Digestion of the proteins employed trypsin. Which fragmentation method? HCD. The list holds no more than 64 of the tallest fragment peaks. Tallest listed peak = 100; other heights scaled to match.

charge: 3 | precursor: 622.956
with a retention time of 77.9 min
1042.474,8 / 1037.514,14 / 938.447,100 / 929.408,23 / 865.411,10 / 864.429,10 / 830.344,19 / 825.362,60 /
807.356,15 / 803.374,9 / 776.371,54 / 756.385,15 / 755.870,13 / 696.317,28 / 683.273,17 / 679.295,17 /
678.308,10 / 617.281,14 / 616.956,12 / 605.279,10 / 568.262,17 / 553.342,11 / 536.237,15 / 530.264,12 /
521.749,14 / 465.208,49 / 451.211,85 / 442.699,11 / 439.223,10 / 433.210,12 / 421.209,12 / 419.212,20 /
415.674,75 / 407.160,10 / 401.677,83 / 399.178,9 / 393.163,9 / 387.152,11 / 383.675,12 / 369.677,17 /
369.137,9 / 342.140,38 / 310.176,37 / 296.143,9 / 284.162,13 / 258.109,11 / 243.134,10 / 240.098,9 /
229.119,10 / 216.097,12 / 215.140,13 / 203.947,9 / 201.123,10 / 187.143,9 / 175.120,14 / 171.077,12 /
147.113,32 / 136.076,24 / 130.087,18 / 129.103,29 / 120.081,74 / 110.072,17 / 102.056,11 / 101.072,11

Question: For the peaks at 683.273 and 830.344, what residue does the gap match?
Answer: It works out to 147.071, which fits phenylalanine (F) (residue mass 147.068).

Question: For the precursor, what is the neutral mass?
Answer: 1865.846 Da, the result of (m/z minus 1.00728) times 3.

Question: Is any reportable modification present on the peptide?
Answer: Yes. Modification(s): oxidation on M5.

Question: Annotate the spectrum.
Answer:
101.072: Imm-Q
102.056: Imm-E
110.072: Imm-H
120.081: Imm-F
129.103: y1-H2O
130.087: y1-NH3
136.076: Imm-Y
147.113: y1
215.140: LE-CO internal
240.098: EQ-H2O internal
243.134: LE internal
258.109: EQ internal
310.176: y2
342.140: b5 2+
387.152: EQE internal
399.178: b3
407.160: b6-NH3 2+
415.674: b6 2+
421.209: y3-H2O
439.223: y3
465.208: b7 2+
521.749: b8 2+
536.237: b4
568.262: y4
616.956: p-H2O 3+
617.281: p-NH3 3+
678.308: y5-H2O
679.295: y5-NH3
683.273: b5
696.317: y5
803.374: y12 2+
807.356: y6-H2O
825.362: y6
830.344: b6
865.411: b7-CH4SO
929.408: b7
938.447: y7
1037.514: y8

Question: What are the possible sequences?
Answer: FNHHM(+15.99)FVLEQEEYK
Estimated confidence: 99%
Not ruled out: n/a

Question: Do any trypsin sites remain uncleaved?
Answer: None present.

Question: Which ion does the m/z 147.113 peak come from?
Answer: Ion: y1. m/z: 147.113. Corresponds to the last residue (K), charge 1+.

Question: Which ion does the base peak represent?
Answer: The peak at m/z 938.447 belongs to y7, i.e. the last 7 residues (LEQEEYK), charge 1+.

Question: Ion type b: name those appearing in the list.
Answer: b3, b4, b5, b6, b7 and b8.